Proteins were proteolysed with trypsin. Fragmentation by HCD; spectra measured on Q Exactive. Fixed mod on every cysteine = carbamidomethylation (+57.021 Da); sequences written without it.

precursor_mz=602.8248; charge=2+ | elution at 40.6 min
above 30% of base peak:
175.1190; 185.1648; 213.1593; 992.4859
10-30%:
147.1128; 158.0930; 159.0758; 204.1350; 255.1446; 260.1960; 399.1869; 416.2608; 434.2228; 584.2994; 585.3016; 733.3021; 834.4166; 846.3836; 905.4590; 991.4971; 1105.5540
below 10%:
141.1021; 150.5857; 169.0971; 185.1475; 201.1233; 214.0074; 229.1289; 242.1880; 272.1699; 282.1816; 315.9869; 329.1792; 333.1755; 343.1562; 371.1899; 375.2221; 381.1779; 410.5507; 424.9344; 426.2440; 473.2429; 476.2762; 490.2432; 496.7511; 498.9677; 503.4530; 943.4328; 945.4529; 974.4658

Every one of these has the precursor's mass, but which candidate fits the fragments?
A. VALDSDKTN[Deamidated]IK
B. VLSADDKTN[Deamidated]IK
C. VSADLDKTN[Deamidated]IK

B

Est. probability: 99%
Peaks accounted for:
147.1128,y1
260.1960,y2
375.2221,y3
476.2762,y4
834.4166,y7
905.4590,y8
992.4859,y9
496.7511,y9^2+
1105.5540,y10
213.1593,b2
945.4529,b9
242.1880,y2-H2O
974.4658,y9-H2O
282.1816,b3-H2O
185.1648,a2
159.0758,int SA
201.1233,int LS